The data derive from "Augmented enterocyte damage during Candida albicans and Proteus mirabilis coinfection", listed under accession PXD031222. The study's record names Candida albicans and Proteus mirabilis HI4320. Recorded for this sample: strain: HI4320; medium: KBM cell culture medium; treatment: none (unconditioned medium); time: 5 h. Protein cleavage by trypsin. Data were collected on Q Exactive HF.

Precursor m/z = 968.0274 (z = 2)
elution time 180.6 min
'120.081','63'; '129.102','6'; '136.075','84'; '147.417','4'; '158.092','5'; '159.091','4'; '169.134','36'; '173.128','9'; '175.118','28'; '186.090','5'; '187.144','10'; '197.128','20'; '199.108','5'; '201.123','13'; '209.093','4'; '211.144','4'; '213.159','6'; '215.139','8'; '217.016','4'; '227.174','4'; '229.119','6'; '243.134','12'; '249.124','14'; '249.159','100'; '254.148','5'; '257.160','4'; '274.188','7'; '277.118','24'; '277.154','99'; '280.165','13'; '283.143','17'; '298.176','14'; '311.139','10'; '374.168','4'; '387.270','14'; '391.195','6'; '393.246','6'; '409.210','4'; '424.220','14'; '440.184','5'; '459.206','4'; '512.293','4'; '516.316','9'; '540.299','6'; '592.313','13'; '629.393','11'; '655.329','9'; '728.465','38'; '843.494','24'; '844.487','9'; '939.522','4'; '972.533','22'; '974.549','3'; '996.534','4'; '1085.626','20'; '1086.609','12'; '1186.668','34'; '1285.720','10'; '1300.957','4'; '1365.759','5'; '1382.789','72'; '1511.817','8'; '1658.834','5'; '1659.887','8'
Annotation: 120.081 (F immonium), 136.075 (Y immonium), 158.092 (y1-NH3), 169.134 (internal PV-CO), 173.128 (internal VT-CO), 175.118 (y1), 187.144 (internal TL-CO), 197.128 (internal PV), 201.123 (internal VT), 213.159 (internal VL), 215.139 (internal TL), 243.134 (internal LE), 249.124 (internal FE-CO), 249.159 (a2), 257.160 (y2-NH3), 274.188 (y2), 277.118 (internal FE), 277.154 (b2), 280.165 (internal PVT-H2O), 283.143 (internal YF-CO), 298.176 (internal PVT), 311.139 (internal YF), 374.168 (internal FEP), 387.270 (y3), 424.220 (b3), 440.184 (internal YFE), 459.206 (internal TLED), 516.316 (y4), 540.299 (internal PVTLE), 629.393 (y5), 655.329 (internal PVTLED), 728.465 (y6), 843.494 (y7), 972.533 (y8), 1085.626 (y9), 1186.668 (y10), 1285.720 (y11), 1365.759 (y12-NH3), 1382.789 (y12), 1511.817 (y13)
Rank 1: LYFEPVTLEDVLEIVR - secure
Modifications: none
Theoretical neutral mass: 1934.0401 Da
Bonds covered: 14 of 15
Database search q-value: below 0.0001
Source protein: Carbamoyl phosphate synthase large chain (carB, B4F2U1)
Residues: 616-631
Observed mass: 1934.040 Da
Stretches of unproven order: L1-Y2